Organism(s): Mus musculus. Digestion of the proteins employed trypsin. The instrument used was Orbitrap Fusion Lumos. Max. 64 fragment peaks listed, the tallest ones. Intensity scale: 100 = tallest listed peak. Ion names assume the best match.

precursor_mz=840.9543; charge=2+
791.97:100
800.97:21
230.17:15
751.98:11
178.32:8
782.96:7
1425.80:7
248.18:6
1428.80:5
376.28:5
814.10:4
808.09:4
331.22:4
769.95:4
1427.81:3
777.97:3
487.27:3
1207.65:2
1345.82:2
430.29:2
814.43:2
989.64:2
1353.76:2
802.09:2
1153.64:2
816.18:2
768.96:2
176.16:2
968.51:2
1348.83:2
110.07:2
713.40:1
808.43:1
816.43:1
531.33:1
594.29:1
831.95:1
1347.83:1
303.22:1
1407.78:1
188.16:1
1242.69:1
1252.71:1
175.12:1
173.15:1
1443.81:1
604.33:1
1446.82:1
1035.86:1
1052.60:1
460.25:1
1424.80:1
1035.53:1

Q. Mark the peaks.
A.
376.28 y1 +K[+229.1629]
331.22 b1 +[+229.1629]-T
430.29 b2 +V
531.33 b3 +T
989.64 b5 +TK[+229.1629]
594.29 y3-H3PO4
1052.60 y5-H3PO4
1153.64 y6-H3PO4
1252.71 y7-H3PO4
1207.65 b7-H3PO4
604.33 b7-H3PO4++
303.22 a1
791.97 parent-H3PO4++
831.95 parent-H2O++
230.17 tag ion

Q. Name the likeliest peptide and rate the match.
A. [+229.1629]-TVTTK[+229.1629]C[+45.9877]S[+79.9663]K[+229.1629]
Confidence in the match: 0.98

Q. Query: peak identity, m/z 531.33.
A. At m/z 531.33: b3, corresponding to the first 3 residues (TVT), charge 1+.

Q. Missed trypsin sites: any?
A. missed=1; after K5.